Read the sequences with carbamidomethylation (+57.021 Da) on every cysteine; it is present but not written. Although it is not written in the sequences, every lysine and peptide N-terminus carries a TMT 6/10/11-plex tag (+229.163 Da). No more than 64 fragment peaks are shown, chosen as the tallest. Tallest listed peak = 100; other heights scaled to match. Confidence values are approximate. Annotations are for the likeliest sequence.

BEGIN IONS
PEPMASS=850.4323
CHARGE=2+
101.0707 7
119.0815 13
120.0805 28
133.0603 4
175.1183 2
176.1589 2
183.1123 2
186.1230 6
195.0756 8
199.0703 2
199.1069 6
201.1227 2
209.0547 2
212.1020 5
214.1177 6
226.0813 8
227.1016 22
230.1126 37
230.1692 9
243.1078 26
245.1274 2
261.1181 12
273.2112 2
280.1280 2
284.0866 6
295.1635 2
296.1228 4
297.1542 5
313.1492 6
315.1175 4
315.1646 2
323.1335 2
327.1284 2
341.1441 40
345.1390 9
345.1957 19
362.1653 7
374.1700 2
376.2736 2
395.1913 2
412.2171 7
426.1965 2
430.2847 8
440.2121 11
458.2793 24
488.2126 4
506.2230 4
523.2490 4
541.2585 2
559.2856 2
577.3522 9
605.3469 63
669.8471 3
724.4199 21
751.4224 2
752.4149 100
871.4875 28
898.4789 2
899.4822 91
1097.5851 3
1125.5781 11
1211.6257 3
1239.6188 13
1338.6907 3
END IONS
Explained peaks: 133.0603 (y1 +N), 261.1181 (y2 +Q), 362.1653 (y3 +T), 345.1957 (b1 +D), 458.2793 (b2 +L), 605.3469 (b3 +F), 752.4149 (b4 +F), 899.4822 (b5 +F), 1125.5781 (b7 +PE), 1239.6188 (b8 +N), 1338.6907 (b9 +V), 243.1078 (y2-H2O), 345.1390 (y3-NH3), 430.2847 (a2), 577.3522 (a3), 724.4199 (a4), 871.4875 (a5), 1097.5851 (a7), 1211.6257 (a8), 183.1123 (int VT-H2O), 186.1230 (int NV-CO), 199.1069 (int PE-CO), 201.1227 (int VT), 212.1020 (int TQ-H2O), 214.1177 (int NV), 227.1016 (int PE), 230.1126 (int TQ), 245.1274 (int FP), 297.1542 (int NVT-H2O), 315.1646 (int NVT), 323.1335 (int PEN-H2O), 341.1441 (int PEN), 374.1700 (int FPE), 440.2121 (int PENV), 488.2126 (int FPEN), 541.2585 (int PENVT), 101.0707 (Q immonium), 120.0805 (F immonium), 230.1692 (cleaved tag)
Shortlist:
  DLFFFPENVTQN (confidence 99%)
Modified residues: only the fixed ones | Explained intensity: 87% | Protein: Caspase-3 (NEMVEDRAFT_v1g234845, A7S364) | Residues: 381-392 | Neutral mass: 1698.850 Da | Order taken from the database: P6-E7

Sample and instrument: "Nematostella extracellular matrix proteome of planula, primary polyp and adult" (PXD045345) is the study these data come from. Organism: Nematostella vectensis. Digestion enzyme: trypsin. Data acquired on Q Exactive.